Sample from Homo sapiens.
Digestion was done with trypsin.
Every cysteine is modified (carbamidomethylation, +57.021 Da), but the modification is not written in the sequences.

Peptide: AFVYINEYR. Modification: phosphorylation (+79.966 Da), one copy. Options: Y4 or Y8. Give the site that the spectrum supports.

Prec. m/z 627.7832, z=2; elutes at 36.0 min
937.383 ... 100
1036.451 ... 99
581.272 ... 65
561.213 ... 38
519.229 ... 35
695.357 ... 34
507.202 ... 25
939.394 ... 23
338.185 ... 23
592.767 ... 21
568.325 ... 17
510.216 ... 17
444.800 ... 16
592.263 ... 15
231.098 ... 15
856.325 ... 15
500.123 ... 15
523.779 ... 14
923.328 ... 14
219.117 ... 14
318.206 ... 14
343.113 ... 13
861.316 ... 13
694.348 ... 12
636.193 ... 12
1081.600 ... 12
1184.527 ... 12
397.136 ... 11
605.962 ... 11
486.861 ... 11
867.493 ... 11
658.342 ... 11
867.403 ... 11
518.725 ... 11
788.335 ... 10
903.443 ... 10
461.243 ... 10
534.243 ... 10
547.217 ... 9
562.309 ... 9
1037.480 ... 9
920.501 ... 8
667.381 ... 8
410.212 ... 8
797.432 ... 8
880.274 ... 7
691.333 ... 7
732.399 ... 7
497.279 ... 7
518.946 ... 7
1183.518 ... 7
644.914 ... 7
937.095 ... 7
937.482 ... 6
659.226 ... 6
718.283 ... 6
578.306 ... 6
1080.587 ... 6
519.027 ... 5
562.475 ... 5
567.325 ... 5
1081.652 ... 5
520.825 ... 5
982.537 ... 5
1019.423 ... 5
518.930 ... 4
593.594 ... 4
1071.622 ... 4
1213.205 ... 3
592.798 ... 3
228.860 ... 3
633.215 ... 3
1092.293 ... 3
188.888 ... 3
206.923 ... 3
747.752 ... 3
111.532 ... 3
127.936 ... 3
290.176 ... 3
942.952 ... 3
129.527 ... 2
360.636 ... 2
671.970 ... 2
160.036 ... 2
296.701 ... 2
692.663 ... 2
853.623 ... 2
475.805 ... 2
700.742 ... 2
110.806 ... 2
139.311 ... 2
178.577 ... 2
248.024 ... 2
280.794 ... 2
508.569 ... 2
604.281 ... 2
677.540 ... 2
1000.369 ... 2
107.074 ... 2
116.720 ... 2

The modified residue is Y4: AFVY(ph)INEYR. There is a fit between y2 at 338.185, b4 at 561.213 and y4 at 581.272 and Y4, and none between y2 at 338.185, b4 at 561.213 and y4 at 581.272 and Y8.

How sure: firm
Annotation: 219.117 (b2); 338.185 (y2); 510.216 (y7-NH3^2); 518.725 (y7^2); 561.213 (b4); 581.272 (y4); 592.263 (y8^2); 592.767 (y8^2+i); 694.348 (y5); 788.335 (b6); 937.383 (y6); 1019.423 (y7-NH3); 1036.451 (y7); 1183.518 (y8)